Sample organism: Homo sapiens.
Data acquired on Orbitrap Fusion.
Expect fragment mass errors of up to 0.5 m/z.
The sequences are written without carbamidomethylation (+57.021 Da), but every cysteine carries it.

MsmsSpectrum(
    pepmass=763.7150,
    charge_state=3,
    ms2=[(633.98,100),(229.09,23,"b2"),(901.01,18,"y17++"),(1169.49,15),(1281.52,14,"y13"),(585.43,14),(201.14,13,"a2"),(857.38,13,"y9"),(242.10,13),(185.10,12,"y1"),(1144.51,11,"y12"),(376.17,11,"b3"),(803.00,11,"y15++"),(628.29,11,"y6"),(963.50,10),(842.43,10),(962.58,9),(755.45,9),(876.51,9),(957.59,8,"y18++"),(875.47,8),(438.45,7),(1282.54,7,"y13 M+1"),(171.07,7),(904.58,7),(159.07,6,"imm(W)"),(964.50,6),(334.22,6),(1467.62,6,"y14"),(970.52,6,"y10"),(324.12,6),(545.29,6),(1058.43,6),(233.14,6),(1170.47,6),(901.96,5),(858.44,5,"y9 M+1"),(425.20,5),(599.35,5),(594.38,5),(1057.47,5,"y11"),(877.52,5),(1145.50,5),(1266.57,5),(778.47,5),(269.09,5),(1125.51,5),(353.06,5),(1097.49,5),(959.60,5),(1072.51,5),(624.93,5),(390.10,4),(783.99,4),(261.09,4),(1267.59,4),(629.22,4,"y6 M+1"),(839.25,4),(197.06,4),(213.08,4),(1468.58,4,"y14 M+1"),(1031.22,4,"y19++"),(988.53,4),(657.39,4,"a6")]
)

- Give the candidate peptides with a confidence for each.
  VEFLPVHWHSSLGGDATGVDR[+10.0083] 0.99

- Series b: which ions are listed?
  b2 and b3.